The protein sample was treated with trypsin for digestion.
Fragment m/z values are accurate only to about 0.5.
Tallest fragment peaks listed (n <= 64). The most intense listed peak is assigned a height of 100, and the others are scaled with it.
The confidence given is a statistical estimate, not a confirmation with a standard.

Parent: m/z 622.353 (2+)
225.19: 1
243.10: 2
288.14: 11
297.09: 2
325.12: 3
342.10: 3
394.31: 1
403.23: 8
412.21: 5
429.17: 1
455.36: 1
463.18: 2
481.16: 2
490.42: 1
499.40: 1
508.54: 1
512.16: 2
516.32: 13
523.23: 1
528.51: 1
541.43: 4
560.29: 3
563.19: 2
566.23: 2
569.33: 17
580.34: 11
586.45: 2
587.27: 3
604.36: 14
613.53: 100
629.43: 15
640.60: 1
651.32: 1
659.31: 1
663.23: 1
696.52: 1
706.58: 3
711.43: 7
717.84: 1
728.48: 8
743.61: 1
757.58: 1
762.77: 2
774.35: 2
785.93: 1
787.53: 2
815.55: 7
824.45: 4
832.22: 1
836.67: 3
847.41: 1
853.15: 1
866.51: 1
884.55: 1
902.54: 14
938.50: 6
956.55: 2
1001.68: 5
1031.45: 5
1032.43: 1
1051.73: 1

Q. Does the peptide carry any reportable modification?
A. Nope.

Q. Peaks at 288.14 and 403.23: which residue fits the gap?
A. The interval measures 115.09 and matches aspartate (D), residue mass 115.03.

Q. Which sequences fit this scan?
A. QNVSSIVIDLR (99%)

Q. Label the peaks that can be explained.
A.
613.53: parent-H2O^2
629.43: b6
902.54: y8
516.32: y4 or b5
288.14: y2
403.23: y3
815.55: y7
938.50: b9-H2O
1001.68: y9
412.21: b4-NH3
824.45: b8-NH3
325.12: b3-NH3
342.10: b3
956.55: b9

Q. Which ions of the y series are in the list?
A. y2, y3, y7, y8 and y9.

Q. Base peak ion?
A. m/z: 613.53 | Ion: parent-H2O^2 | Description: the whole peptide after loss of water

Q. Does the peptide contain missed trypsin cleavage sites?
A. None.